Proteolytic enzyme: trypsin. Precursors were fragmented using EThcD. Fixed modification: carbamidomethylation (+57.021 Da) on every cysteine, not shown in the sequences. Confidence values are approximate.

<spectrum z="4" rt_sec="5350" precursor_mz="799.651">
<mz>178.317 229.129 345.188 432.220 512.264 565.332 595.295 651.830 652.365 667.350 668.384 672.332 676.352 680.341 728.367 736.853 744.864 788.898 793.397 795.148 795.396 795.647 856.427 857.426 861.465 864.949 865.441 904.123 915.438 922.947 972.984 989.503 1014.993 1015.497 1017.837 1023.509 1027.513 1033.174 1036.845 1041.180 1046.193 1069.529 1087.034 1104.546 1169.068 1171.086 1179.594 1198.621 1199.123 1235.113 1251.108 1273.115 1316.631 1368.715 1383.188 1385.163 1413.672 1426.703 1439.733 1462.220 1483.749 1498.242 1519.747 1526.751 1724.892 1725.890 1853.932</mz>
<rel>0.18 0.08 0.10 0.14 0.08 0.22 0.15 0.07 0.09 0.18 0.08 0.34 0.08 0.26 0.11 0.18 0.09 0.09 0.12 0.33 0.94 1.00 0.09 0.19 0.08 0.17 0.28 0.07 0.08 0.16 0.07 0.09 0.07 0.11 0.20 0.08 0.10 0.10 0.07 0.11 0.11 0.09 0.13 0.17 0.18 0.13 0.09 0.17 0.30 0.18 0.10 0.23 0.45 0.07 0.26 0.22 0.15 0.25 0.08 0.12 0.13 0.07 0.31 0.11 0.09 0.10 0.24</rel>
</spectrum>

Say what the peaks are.
y6 (668.384), y12++ (651.830), y13++ +G (680.341), y14++ +E (744.864), y16++ +QL (865.441), y17++ +D (922.947), y20++ +QTV (1087.034), y25+++ (904.123), z5 (565.332), z6 +S (652.365), z9 +EAH (989.503), z11++ +EA (595.295), z13++ +GP (672.332), z14++ +E (736.853), z15++ +L (793.397), z16++ +Q (857.426), z19++ +TVD (1014.993), z22++ +AIQ (1171.086), z23++ +Q (1235.113), z26++ +APQ (1383.188), z27++ +S (1426.703), z28++ +A (1462.220), z29+++ +Q (1017.837), c3 +QQA (345.188), c4 +S (432.220), c7 +APQ (728.367), c8 +Q (856.427), c13 (1368.715), c14 +D (1483.749), c16 +QL (1724.892), c17 +E (1853.932), c24++ (1273.115), c25++ +S (1316.631), c26++ +H (1385.163), c27++ +G (1413.672), c29++ +VL (1519.747), z8+H (861.465), a2 (229.129), p-H2O++++ (795.148), p-NH3++++ (795.396), p-NH3++++ M+1 (795.647), z19++ M+1 (1015.497), c16 M+1 (1725.890)

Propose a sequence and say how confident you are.
QQASAPQQAIQTVDQLEGPEAEAHSHGVLR
Est. probability: 0.99

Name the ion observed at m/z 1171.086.
m/z 1171.086, ion z22++, the last 22 residues (AIQTVDQLEGPEAEAHSHGVLR), charge 2+.

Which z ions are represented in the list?
z5, z6, z9, z11, z13, z14, z15, z16, z19, z22, z23, z26, z27, z28 and z29.

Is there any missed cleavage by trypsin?
Count: 0.

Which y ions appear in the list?
y6, y12, y13, y14, y16, y17, y20 and y25.